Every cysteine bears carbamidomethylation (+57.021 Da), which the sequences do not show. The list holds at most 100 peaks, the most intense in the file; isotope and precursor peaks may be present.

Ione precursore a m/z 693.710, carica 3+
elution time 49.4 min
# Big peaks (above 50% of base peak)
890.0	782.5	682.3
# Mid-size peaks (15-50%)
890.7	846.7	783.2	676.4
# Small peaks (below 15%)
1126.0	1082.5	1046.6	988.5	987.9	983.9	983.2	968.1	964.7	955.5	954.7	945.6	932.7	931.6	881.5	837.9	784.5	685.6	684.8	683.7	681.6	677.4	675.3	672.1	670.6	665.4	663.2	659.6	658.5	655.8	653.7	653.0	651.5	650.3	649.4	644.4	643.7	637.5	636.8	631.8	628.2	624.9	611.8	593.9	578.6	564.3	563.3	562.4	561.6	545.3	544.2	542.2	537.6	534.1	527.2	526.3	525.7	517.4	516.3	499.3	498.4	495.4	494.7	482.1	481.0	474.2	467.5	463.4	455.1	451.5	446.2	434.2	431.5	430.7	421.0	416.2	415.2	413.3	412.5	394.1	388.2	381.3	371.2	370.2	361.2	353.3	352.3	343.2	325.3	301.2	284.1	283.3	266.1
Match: NGESQPLVQTAVTNIDR(+6)PK(+6) (0.99)
Elemental formula: C75[13C]12H147N27O31; Bond coverage: 5 of 18; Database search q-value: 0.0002; Neutral mass: 2078.108 Da
Fragment annotation: 782.5 -> y14(2+), 890.0 -> y16(2+), 846.7 -> y15(2+), 954.7 -> y8, 301.2 -> b3, 499.3 -> b5-NH3, 516.3 -> b5, 371.2 -> b4-NH3, 955.5 -> y8+i, 983.2 -> y18(2+), 517.4 -> b5+i

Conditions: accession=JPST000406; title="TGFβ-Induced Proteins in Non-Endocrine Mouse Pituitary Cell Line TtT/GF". Sample from Mus musculus. Sample details: strain: TtT/GF; material: cultured cells; silac mix: vehicle (light) and TGFβ (heavy); fraction: fraction 10. Digest: trypsin. What were the spectra measured on? LTQ Orbitrap. Expect fragment mass errors of up to 0.5 m/z.